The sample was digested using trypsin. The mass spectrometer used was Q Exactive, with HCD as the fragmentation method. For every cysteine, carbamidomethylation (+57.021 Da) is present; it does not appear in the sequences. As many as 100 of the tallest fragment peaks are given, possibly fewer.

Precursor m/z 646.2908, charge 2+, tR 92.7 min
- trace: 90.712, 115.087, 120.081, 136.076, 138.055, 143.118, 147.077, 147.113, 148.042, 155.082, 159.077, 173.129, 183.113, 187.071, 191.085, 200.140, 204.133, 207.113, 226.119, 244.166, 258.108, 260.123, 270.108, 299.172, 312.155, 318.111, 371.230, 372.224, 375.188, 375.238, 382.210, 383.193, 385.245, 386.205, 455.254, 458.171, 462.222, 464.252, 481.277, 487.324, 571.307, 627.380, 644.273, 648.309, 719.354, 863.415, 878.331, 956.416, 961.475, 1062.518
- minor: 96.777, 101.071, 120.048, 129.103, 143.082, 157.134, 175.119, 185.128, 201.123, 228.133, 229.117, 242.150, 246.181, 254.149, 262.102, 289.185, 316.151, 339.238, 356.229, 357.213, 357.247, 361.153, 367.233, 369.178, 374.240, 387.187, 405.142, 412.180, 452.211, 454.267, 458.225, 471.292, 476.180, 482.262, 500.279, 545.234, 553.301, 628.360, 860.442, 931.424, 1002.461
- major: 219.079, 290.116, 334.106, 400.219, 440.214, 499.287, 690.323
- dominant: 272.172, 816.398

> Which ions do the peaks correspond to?
175.119 -> y1 +R, 272.172 -> y2 +P, 648.309 -> y5 +NFD, 816.398 -> y7 +PA, 931.424 -> y8 +D, 1002.461 -> y9 +A, 143.082 -> b2 +AA, 290.116 -> b3 +M[+15.9949], 361.153 -> b4 +A, 476.180 -> b5 +D, 644.273 -> b7 +PA, 226.119 -> b3-CH4SO, 412.180 -> b5-CH4SO, 458.171 -> b5-H2O, 956.416 -> b10-CH4SO, 115.087 -> a2, 334.106 -> internal M[+15.9949]AD, 405.142 -> internal AM[+15.9949]AD, 545.234 -> internal PANFD, 120.081 -> imm(F)

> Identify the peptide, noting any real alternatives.
AAM[+15.9949]ADPANFDPR
Reliability: confident

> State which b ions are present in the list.
b2, b3, b4, b5 and b7.